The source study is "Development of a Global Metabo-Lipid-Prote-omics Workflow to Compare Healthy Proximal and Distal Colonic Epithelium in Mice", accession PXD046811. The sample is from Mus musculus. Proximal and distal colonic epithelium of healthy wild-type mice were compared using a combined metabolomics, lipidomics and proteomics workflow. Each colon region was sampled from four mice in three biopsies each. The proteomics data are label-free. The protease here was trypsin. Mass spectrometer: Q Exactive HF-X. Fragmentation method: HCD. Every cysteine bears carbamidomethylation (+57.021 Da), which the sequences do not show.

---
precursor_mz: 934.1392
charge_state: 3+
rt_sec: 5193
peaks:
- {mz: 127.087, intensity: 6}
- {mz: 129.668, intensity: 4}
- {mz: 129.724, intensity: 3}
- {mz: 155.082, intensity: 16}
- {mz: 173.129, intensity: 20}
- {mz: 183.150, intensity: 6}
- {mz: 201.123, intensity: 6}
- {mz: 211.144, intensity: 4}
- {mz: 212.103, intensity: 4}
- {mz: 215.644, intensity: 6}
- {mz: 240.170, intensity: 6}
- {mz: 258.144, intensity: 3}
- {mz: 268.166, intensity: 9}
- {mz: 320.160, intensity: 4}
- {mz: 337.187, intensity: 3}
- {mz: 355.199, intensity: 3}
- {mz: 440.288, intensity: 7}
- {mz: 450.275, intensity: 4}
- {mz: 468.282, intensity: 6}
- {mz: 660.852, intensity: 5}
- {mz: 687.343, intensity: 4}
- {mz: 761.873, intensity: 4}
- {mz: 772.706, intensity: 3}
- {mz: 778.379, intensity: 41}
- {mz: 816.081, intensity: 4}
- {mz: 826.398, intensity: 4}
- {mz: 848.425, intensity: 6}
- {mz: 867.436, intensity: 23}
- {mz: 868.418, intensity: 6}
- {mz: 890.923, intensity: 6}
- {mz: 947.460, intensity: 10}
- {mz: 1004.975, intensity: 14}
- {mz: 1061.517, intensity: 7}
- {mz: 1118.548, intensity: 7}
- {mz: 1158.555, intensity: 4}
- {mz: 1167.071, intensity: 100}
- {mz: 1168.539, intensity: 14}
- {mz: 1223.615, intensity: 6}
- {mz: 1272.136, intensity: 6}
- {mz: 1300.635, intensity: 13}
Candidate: SIGPLPNLDLEESDRPNSTITTSSTR
Confidence in the match: 99%
Next best: none
PTMs: none; Precursor mass error: +2.5 ppm; Intensity explained: 77%; Bonds covered: 13 of 25; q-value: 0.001; Neutral mass: 2799.396 Da; Cleavage: one end was not made by the enzyme; Residues whose order the peaks leave open: S1-I2, S13-D14, R15-P16, N17-R26
Fragment matches: [(1167.071, "y21²⁺"), (867.436, "b16²⁺"), (173.129, "a2"), (155.082, "int. GP"), (1004.975, "y18²⁺"), (1300.635, "y24²⁺"), (947.460, "y17²⁺"), (268.166, "int. IGP"), (440.288, "a5"), (1061.517, "y19²⁺"), (1118.548, "y20²⁺"), (890.923, "y16²⁺"), (1223.615, "y22²⁺"), (201.123, "b2"), (127.087, "int. GP-CO"), (1272.136, "y23²⁺"), (183.150, "int. PL-CO"), (468.282, "b5"), (848.425, "y23³⁺"), (660.852, "y12²⁺"), (212.103, "int. PN"), (826.398, "y15²⁺"), (1158.555, "y21-NH3²⁺"), (450.275, "b5-H2O"), (211.144, "int. PL"), (761.873, "y14²⁺"), (355.199, "b4"), (337.187, "b4-H2O"), (258.144, "b3")]